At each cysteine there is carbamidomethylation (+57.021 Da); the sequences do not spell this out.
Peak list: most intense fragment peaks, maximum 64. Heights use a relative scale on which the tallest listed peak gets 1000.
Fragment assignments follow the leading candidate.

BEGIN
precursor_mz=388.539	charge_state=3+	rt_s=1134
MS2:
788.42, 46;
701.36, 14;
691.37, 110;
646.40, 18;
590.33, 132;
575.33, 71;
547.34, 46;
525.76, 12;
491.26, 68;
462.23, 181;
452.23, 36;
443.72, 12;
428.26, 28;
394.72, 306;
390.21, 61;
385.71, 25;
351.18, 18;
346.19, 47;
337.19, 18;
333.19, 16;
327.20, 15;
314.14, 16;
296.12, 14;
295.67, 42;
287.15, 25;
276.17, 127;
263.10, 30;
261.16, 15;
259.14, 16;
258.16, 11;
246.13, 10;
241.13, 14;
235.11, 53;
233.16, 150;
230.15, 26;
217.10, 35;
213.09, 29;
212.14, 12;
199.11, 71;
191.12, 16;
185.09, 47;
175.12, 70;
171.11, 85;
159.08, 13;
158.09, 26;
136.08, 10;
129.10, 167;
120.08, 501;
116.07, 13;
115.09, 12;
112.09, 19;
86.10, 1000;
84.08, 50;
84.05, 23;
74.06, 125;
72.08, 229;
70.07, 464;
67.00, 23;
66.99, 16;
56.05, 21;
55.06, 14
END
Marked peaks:
175.12,y1 +R
276.17,y2 +T
462.23,y4 +GE
590.33,y5 +K
295.67,y5++
691.37,y6 +T
346.19,y6++
788.42,y7 +P
394.72,y7++
452.23,y8++ +D
525.76,y9++ +F
261.16,b2 +LF
158.09,y1-NH3
258.16,y2-H2O
259.14,y2-NH3
287.15,y5-NH3++
337.19,y6-H2O++
385.71,y7-H2O++
443.72,y8-NH3++
233.16,a2
171.11,internal-PT-CO
185.09,internal-DP-CO
199.11,internal-PT
212.14,internal-TK-H2O
213.09,internal-DP
230.15,internal-TK
235.11,internal-FD-CO
263.10,internal-FD
296.12,internal-DPT-H2O
314.14,internal-DPT
327.20,internal-PTK
70.07,Imm-P
74.06,Imm-T
84.05,Imm-E-H2O
84.08,Imm-K-NH3
86.10,Imm-L/I
112.09,Imm-R-NH3
120.08,Imm-F
Interpretation: LFDPTKGETR - confident, 99%
Cleavages seen: 8 of 9
Neutral mass: 1162.595 Da

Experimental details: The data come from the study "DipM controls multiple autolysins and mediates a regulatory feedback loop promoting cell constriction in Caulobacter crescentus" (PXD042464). Organism of origin: Caulobacter vibrioides. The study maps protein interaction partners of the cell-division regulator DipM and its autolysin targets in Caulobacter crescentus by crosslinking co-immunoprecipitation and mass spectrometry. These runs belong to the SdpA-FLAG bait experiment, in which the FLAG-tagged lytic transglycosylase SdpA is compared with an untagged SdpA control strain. Sample details: strain: NA1000 derivative; material: cells; extract: anti-FLAG co-immunoprecipitation after formaldehyde crosslinking. The enzyme used for digestion was trypsin. Instrument = Q Exactive Plus; fragmentation = HCD.